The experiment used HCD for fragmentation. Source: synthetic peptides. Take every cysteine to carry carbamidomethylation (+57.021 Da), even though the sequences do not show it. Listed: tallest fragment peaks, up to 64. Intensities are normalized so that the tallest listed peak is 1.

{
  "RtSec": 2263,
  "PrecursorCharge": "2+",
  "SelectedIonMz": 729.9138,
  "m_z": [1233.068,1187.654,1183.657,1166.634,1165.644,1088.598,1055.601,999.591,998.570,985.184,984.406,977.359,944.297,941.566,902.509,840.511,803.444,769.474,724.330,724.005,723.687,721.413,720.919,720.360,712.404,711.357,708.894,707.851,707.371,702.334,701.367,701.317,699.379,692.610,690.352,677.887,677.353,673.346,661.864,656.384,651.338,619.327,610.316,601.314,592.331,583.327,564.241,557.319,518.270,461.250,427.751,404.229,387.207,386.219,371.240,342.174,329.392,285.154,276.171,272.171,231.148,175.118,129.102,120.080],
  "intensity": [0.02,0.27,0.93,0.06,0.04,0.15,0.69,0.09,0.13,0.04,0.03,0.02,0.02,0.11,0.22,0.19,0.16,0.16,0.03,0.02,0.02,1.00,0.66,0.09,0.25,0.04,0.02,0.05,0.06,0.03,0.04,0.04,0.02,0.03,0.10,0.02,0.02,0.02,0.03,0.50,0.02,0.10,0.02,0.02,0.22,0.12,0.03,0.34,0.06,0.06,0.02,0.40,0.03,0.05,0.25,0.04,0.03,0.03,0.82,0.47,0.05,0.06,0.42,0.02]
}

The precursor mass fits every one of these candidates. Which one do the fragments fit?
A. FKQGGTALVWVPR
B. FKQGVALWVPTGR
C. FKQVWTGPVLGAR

FKQGGTALVWVPR (A).

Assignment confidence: 0.99
Matched peaks: immonium F at 120.08 | y1 at 175.12 | y2 at 272.17 | b2 at 276.17 | y3 at 371.24 | b3-H2O at 386.22 | b3-NH3 at 387.21 | b3 at 404.23 | b4 at 461.25 | b5 at 518.27 | y4 at 557.32 | y11-H2O^2+ at 583.33 | y11^2+ at 592.33 | b6-H2O at 601.31 | b6 at 619.33 | y5 at 656.38 | b7 at 690.35 | precursor-H2O^2+ at 720.92 | y6 at 769.47 | b8 at 803.44 | y7 at 840.51 | b9 at 902.51 | y8 at 941.57 | y9 at 998.57 | y10 at 1055.60 | b10 at 1088.60 | y11-H2O at 1165.64 | y11-NH3 at 1166.63 | y11 at 1183.66 | b11 at 1187.65